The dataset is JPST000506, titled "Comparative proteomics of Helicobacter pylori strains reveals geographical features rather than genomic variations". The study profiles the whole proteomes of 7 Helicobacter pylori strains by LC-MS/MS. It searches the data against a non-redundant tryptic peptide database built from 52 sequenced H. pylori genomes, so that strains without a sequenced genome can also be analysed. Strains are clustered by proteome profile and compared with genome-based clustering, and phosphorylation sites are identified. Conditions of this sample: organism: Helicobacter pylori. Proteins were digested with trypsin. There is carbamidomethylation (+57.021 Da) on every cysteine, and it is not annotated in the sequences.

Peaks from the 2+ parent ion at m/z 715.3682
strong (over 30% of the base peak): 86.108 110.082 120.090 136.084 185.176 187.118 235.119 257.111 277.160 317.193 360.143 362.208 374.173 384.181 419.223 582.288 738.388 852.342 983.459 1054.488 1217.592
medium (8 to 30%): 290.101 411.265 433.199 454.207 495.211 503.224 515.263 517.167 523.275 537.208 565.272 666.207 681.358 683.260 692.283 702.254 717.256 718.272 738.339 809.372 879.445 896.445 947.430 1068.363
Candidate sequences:
1) VIYASSAGVYGNTK | 99%
Theoretical neutral mass: 1428.7249 Da
Precursor mass error: -2.1 ppm
Bonds covered: 7 of 13
Order not shown by the fragments: V1-I2, Y3-S5, S6-A7, N12-K14
Peak assignments: 362.208 = y3 | 419.223 = y4 | 565.272 = y5-NH3 | 582.288 = y5 | 681.358 = y6 | 738.388 = y7 | 896.445 = y9 | 1217.592 = y12